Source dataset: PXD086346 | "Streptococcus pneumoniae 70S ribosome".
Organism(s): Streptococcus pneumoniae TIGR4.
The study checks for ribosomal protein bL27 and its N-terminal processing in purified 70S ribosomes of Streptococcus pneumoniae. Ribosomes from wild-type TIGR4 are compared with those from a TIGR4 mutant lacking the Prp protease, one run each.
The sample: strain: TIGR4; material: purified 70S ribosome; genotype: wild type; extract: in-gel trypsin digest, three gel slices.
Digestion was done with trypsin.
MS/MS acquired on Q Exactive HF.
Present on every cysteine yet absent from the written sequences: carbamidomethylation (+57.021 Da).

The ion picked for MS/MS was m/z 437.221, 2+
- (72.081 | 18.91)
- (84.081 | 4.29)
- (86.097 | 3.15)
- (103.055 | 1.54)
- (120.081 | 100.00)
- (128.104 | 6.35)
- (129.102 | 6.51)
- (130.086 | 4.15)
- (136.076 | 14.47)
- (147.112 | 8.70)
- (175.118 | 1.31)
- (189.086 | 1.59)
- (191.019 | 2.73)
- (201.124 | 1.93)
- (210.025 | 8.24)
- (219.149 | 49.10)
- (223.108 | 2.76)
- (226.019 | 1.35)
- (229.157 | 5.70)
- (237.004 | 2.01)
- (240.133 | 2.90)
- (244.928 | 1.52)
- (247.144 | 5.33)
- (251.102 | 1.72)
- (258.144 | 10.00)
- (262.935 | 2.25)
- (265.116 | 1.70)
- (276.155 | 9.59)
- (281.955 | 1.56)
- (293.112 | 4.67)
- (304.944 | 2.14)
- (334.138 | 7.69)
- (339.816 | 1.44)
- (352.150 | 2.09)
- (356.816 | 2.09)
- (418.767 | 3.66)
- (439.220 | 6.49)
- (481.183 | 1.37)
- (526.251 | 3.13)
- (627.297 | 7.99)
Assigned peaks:
ion	m/z
imm. F	120.081
a2	219.149
imm. V	72.081
imm. Y	136.076
y2-H2O	258.144
y2	276.155
y1	147.112
y5	627.297
int TSY-H2O	334.138
y1-H2O	129.102
y3	439.220
b2	247.144
int YE	293.112
imm. K-NH3	84.081
y1-NH3	130.086
y4	526.251
int SY-CO	223.108
int TSY	352.150
int VT	201.124
int SY	251.102
int YE-CO	265.116
int TS	189.086
Candidate: FVTSYEK (prob. 0.99)
Modified residues: none
Monoisotopic mass: 872.4280 Da
Intensity explained: 84%